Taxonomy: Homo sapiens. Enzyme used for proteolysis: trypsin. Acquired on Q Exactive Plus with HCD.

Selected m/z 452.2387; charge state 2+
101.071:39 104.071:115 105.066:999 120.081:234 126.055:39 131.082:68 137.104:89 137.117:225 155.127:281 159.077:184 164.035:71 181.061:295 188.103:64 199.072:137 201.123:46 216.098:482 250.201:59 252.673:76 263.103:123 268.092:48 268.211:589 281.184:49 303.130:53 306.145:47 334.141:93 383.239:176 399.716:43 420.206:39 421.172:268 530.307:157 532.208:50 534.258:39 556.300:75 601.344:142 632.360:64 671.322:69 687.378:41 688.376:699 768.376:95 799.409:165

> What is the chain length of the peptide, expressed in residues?
The peptide has 8 residues.

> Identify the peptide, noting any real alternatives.
SQSAFDLK(+8)
P(correct): 99%

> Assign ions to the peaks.
688.38 [y6], 268.21 [y2], 216.10 [b2], 155.13 [y1], 421.17 [internal SAFD], 120.08 [imm(F)], 137.12 [y1-H2O], 159.08 [internal SA], 383.24 [y3], 799.41 [y7-NH3], 530.31 [y4], 601.34 [y5], 199.07 [b2-NH3], 263.10 [internal FD], 334.14 [internal AFD], 131.08 [internal SA-CO], 188.10 [a2], 250.20 [y2-H2O], 303.13 [b3], 306.15 [internal SAF], 399.72 [y7-H2O++], 101.07 [imm(Q)]